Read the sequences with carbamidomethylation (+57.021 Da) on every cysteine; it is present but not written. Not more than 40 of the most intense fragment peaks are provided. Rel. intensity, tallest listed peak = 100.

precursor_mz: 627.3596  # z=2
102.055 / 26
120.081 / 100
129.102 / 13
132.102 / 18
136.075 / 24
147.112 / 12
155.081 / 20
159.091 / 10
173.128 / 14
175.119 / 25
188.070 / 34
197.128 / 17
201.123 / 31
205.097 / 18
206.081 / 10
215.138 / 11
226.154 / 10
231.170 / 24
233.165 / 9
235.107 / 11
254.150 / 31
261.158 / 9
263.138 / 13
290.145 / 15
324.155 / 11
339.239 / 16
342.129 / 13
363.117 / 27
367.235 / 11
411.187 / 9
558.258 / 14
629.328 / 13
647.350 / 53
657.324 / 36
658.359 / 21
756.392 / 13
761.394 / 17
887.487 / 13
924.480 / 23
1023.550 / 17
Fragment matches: {"102.055": "immonium E", "120.081": "immonium F", "132.102": "y1", "155.081": "b2", "226.154": "a3", "231.170": "y2", "254.150": "b3", "324.155": "int PPE", "339.239": "a4", "367.235": "b4", "411.187": "int PPES", "558.258": "int PPESF", "657.324": "int PPESFV", "887.487": "y8", "924.480": "b9", "1023.550": "b10"}
Peptide: GPVLPPESFVVL, 0.99
Modifications: none | Error: -1.7 ppm | Cleavages seen: 6 of 11 | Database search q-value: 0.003 | Precursor neutral mass: 1252.705 Da | Termini: one end was not made by the enzyme

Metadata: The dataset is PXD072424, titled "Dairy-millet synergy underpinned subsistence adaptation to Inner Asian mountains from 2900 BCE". Organism(s): Homo sapiens. Sample details: material: dental calculus; extract: EDTA demineralization, FASP tryptic digest. The protease used was trypsin. Spectra from Q Exactive HF.